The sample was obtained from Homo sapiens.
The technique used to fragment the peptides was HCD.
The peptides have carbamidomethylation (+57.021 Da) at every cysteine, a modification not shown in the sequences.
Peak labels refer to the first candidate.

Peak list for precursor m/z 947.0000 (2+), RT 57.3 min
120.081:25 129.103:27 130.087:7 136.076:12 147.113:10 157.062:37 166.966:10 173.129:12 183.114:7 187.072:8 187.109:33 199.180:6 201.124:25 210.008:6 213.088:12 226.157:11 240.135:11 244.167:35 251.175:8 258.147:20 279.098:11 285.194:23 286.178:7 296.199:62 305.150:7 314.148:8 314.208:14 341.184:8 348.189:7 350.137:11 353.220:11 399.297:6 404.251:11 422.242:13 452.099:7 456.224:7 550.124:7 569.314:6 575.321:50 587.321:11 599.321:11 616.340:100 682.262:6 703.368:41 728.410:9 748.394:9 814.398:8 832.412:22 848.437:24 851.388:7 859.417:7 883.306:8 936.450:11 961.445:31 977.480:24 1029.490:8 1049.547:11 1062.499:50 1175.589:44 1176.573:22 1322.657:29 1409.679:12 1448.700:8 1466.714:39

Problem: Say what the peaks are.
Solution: 120.081 [immonium F], 129.103 [y1-H2O], 130.087 [y1-NH3], 147.113 [y1], 173.129 [a2], 183.114 [b2-H2O], 201.124 [b2], 213.088 [int(PD)], 258.147 [y2-H2O], 296.199 [b3-H2O], 314.208 [b3], 341.184 [int(PDK)], 404.251 [y3], 616.340 [y5], 703.368 [y6], 814.398 [y7-H2O], 832.412 [y7], 961.445 [y8], 1062.499 [y9], 1175.589 [y10], 1322.657 [y11], 1409.679 [y12], 1448.700 [y13-H2O], 1466.714 [y13]

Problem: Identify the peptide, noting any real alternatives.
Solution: ISLLGSFLTEESPDKEK
Certainty: almost certain, 99%

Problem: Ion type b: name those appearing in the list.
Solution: b2 and b3.